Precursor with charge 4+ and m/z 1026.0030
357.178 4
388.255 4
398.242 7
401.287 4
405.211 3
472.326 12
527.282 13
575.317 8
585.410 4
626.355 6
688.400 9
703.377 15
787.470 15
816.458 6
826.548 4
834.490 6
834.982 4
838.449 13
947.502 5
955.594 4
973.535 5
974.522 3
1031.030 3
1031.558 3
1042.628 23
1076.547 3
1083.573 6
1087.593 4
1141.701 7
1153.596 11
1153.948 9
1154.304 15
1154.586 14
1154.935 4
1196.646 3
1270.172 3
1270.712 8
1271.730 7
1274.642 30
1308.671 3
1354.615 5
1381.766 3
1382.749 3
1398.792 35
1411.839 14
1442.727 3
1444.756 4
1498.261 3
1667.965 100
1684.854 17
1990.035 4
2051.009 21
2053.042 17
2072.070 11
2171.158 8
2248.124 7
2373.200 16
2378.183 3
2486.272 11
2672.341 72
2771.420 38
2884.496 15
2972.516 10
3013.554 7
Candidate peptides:
1. LLYEC[Carbamidomethyl]NPMAYVIEQAGGMASDGNQPILDIVPTSLHQR: 60%
Neutral mass: 4099.983 Da
Identified fragments: 838.449: y7, 1031.030: y19^2, 1153.596: y22^2, 1354.615: b11, 1990.035: y18

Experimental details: The sample analysed here came from Nematostella vectensis. The protease here was trypsin. The mass spectrometer was Q Exactive. Note that fragments of known charge are reported as if singly charged.